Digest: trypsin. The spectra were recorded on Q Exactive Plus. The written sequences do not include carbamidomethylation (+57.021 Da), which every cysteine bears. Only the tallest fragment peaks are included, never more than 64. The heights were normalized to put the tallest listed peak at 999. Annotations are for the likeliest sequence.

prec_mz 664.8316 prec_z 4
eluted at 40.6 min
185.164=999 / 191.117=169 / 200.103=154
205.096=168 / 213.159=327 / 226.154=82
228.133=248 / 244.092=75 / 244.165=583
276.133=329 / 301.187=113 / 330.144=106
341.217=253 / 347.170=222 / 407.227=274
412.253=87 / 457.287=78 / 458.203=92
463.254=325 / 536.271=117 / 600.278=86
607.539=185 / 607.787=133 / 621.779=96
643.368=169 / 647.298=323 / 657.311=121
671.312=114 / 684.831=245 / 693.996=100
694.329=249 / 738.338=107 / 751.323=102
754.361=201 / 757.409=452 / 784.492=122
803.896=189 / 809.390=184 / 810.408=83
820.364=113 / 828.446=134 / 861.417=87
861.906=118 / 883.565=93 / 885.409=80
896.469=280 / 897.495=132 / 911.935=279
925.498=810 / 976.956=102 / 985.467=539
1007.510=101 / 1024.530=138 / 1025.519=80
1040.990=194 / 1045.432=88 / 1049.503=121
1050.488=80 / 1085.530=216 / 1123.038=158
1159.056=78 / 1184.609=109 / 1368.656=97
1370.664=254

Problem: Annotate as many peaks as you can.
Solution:
185.164,a2
925.498,y8
985.467,y17^2+
757.409,y6
276.133,int(FQ)
213.159,b2
463.254,y8^2+
911.935,y16^2+
1370.664,y12
341.217,b3
228.133,int(VQ)
347.170,int(QAF)
1085.530,y9
754.361,y13^2+
1040.990,y18-NH3^2+
803.896,y14^2+
643.368,y5
1123.038,y19^2+
200.103,int(QA)
828.446,y7
657.311,y17^3+
1049.503,y18^2+
536.271,y14^3+
301.187,y3
1184.609,y10
976.956,y17-NH3^2+
412.253,b4
861.417,y15^2+
457.287,y4

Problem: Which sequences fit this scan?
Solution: LVQAFQFTDVHGEVCPANWRPGK 0.99

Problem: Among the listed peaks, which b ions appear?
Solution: b2, b3 and b4.